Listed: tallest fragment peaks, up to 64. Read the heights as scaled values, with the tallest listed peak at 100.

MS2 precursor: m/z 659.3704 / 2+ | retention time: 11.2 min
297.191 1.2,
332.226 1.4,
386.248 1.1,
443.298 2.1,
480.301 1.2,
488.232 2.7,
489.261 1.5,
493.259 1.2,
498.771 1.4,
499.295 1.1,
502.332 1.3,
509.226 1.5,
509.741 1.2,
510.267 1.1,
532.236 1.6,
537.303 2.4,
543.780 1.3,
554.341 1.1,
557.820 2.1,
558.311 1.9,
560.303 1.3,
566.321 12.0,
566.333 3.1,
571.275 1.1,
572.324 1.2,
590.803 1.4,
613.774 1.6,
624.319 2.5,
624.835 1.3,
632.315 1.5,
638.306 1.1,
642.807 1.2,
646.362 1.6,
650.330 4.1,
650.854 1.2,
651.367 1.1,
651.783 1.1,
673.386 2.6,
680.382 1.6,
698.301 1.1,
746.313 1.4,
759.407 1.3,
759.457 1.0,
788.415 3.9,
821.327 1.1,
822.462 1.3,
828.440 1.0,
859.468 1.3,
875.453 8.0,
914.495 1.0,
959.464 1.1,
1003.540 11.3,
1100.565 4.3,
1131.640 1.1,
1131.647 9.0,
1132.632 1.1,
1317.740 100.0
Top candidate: SVKKSDIENVAK
Match confidence: confident, 99%
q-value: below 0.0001 | From protein: Aconitate hydratase (acnA, Q57FS8) | Residues: 58-69 | Species: Brucella abortus | Neutral mass: 1316.726 Da
Peak assignments:
297.191 1.2 b3-H2O,
332.226 1.4 ?,
386.248 1.1 ?,
443.298 2.1 b4,
480.301 1.2 ?,
488.232 2.7 ?,
489.261 1.5 ?,
493.259 1.2 ?,
498.771 1.4 ?,
499.295 1.1 ?,
502.332 1.3 ?,
509.226 1.5 ?,
509.741 1.2 ?,
510.267 1.1 ?,
532.236 1.6 ?,
537.303 2.4 ?,
543.780 1.3 ?,
554.341 1.1 ?,
557.820 2.1 ?,
558.311 1.9 ?,
560.303 1.3 y5,
566.321 12.0 y10++,
566.333 3.1 ?,
571.275 1.1 ?,
572.324 1.2 ?,
590.803 1.4 ?,
613.774 1.6 ?,
624.319 2.5 ?,
624.835 1.3 ?,
632.315 1.5 ?,
638.306 1.1 ?,
642.807 1.2 ?,
646.362 1.6 ?,
650.330 4.1 ?,
650.854 1.2 prec-NH3++,
651.367 1.1 ?,
651.783 1.1 ?,
673.386 2.6 y6,
680.382 1.6 ?,
698.301 1.1 ?,
746.313 1.4 ?,
759.407 1.3 ?,
759.457 1.0 ?,
788.415 3.9 y7,
821.327 1.1 ?,
822.462 1.3 ?,
828.440 1.0 ?,
859.468 1.3 ?,
875.453 8.0 y8,
914.495 1.0 ?,
959.464 1.1 ?,
1003.540 11.3 y9,
1100.565 4.3 ?,
1131.640 1.1 y10,
1131.647 9.0 ?,
1132.632 1.1 ?,
1317.740 100.0 prec

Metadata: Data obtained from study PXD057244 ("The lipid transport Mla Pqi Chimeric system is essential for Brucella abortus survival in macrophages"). Organism: Brucella abortus. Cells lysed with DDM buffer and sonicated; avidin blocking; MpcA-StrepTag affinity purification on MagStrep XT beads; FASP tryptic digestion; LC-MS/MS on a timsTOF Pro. Peptides were produced with trypsin as the protease. The instrument in this experiment was timsTOF Pro.